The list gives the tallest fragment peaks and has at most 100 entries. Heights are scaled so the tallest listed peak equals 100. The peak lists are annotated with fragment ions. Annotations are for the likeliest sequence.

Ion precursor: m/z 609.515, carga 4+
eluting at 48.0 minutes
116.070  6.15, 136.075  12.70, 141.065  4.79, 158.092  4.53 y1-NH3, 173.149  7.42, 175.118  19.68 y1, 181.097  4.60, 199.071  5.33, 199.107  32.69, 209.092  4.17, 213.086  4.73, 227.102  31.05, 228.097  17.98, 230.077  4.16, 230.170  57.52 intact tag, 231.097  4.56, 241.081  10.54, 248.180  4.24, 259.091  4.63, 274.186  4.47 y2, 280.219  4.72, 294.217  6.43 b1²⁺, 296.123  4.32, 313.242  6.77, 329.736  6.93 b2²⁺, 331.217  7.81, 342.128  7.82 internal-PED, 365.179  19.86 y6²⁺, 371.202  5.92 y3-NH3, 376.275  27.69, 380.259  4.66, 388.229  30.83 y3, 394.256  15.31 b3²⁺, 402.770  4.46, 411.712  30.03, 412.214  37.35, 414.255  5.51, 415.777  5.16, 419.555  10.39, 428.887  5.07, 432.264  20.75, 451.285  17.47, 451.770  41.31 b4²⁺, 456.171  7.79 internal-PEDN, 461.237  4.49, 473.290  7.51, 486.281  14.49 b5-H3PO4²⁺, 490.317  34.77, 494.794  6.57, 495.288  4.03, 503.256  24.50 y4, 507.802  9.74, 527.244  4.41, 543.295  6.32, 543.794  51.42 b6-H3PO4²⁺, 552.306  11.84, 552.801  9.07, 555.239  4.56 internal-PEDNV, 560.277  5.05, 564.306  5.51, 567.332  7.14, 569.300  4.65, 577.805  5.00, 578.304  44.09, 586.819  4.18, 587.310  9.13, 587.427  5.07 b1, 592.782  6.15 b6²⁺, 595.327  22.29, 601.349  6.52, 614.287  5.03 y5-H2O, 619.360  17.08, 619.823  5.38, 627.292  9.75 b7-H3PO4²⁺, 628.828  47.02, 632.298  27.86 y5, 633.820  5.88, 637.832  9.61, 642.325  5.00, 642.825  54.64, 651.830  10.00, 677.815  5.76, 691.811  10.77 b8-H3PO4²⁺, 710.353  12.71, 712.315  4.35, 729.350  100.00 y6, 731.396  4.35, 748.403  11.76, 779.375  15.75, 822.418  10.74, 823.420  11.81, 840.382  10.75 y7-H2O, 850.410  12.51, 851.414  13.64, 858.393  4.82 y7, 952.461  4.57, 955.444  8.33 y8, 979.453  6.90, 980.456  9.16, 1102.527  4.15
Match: (tmt)-K(tmt)AEDS(ph)DS(ph)EPEPEDNVR - confident
Mods: a TMT 6/10/11-plex tag on the N-terminus, a TMT 6/10/11-plex tag on K1, phosphorylation on S5 and phosphorylation on S7
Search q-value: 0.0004
Observed mass: 2434.031 Da
Order not shown by the fragments: S5-D6, S7-E8

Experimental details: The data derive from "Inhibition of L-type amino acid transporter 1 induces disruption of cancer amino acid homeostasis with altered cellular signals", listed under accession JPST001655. Material from Homo sapiens was analysed. The sample: material: biliary tract cancer cells; strain: KKU-100; time: 15 min; extract: Fe(III)-IMAC phosphopeptide enrichment. For digestion, trypsin was used. Note that the instrument was Q Exactive.